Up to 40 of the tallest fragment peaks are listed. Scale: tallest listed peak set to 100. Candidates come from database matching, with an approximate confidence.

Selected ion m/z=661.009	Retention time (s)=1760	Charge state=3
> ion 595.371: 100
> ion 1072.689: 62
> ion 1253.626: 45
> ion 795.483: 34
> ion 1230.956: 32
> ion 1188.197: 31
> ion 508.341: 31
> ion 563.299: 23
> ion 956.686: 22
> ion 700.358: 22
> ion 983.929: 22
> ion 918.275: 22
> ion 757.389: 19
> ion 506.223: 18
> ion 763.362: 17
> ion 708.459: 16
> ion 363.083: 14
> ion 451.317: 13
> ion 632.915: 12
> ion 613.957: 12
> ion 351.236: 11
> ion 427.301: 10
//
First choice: (tmtpro)-EEHEQNDSISGK(tmtpro) (confidence 99%)
Modifications: a TMTpro tag on the N-terminus and a TMTpro tag on K12
Formula: C70[13C]14H135N19[15N]4O31
Cleavages seen: 7 of 11
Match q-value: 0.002
From protein: PHD finger protein 3 (PHF3, Q92576)
Organism: Homo sapiens
Observed mass: 1980.005 Da
Peak assignments: 451.317: y1 | 508.341: y2 | 563.299: b2 | 595.371: y3 | 700.358: b3 | 708.459: y4 | 795.483: y5

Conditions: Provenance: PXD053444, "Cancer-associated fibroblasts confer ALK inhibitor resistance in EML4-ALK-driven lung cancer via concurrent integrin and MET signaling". The biological source of the sample is Homo sapiens. Sample details: run type: fraction series; extract: whole proteome (no phospho-enrichment); tmt channels: vehicle (DMSO) or ALK inhibitor (AL1), monoculture or coculture with fibroblasts, 4 replicates each; fraction: 03. Enzymatic digestion was performed using trypsin. Tandem mass spectra were obtained on Q Exactive.